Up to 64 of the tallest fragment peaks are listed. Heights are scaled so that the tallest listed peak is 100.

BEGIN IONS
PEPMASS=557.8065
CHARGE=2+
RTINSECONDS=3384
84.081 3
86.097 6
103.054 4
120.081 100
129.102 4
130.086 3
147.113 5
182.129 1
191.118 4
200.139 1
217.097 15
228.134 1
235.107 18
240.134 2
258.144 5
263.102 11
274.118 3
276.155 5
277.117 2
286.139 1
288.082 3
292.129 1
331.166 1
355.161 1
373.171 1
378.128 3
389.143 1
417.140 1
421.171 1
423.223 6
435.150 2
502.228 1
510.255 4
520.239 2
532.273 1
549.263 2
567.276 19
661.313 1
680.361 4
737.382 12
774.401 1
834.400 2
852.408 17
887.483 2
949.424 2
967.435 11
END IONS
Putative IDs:
1. QVILEIEDR 0.90
Modified residues: none; Monoisotopic mass: 1113.6030 Da; Precursor error: -4.1 ppm; Bond coverage: 4 of 8; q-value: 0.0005; Taxon: Segatella baroniae; Measured neutral mass: 1113.598 Da
Fragment annotation:
ion	m/z
y(4)	532.273
y(5)	661.313
y(6)	774.401
y(7)	887.483
b(2)	228.134
a(2)	200.139
L/I immonium	86.097
Probable co-eluting peptide: FDDGLGSFEK [z=2] - y(1) 147.113, b(2) 263.102, y(2) 276.155, b(3) 378.128, y(3) 423.223, b(4) 435.150, y(4) 510.255, y(5) 567.276, y(6) 680.361, y(7) 737.382, y(8) 852.408, y(9) 967.435

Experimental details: The origin of the sample is Segatella baroniae B14. Sample conditions: strain: B14; material: cells; medium: M2-B. Digestion protease: trypsin. Mass spectrometer Q Exactive HF, fragmentation HCD.